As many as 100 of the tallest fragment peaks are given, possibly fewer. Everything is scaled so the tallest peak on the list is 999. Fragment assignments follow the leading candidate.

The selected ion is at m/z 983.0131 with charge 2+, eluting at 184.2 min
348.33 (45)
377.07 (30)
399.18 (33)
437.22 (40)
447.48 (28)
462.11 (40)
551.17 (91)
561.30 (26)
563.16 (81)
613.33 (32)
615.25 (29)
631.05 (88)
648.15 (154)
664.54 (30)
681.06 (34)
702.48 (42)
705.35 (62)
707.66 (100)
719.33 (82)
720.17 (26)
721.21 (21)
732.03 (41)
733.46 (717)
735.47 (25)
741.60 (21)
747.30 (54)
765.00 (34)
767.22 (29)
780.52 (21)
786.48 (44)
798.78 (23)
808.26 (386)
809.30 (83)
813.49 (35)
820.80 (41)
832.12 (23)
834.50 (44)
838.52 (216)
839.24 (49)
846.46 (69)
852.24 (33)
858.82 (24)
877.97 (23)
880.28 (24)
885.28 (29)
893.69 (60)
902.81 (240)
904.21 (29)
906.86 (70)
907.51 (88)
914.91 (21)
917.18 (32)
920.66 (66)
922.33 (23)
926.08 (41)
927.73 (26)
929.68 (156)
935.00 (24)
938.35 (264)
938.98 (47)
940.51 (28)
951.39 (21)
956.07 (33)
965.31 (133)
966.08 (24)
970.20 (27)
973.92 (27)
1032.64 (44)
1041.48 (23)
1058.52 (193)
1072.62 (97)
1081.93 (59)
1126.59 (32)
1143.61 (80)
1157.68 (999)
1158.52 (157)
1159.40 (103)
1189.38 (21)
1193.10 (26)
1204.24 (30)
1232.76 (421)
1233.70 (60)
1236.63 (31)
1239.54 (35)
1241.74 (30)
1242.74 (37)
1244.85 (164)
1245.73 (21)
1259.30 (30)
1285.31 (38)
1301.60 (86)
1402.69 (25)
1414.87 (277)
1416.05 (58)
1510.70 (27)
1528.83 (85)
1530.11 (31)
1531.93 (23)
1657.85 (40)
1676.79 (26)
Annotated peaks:
* 437.22 = y4
* 551.17 = y5 +N
* 808.26 = y8 +SGL
* 907.51 = y9 +V
* 1232.76 = y12 +PDL
* 1402.69 = y14 +GL
* 1531.93 = y15 +E
* 563.16 = b3 +[TMT6plex]-GFE
* 733.46 = b5 +GL
* 1058.52 = b8 +PDL
* 1157.68 = b9 +V
* 1244.85 = b10 +S
* 1301.60 = b11 +G
* 1414.87 = b12 +L
* 1528.83 = b13 +N
* 1657.85 = b14-H2O
* 705.35 = a5
* 809.30 = y8 isotope
* 1158.52 = b9 isotope
* 1233.70 = y12 isotope
* 1245.73 = b10 isotope
* 1416.05 = b12 isotope
First choice: [TMT6plex]-GFEGLPDLVSGLNFEAA (99%)
Precursor error: +1.1 ppm
Intensity explained: 51%
Bond coverage: 9 of 16
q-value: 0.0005
Observed mass: 1964.012 Da
Order not shown by the fragments: G1-F2, G4-L5, P6-L8, F14-A17

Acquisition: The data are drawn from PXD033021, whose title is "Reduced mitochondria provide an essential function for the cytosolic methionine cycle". The biological material was derived from Paratrimastix pyriformis. Recorded for this sample: material: cells; tmt channels: differential centrifugation subcellular fractions (LOPIT). Enzyme: trypsin. Acquisition: CID on Orbitrap Fusion. Low-resolution MS/MS; allow 0.5 m/z on fragment masses.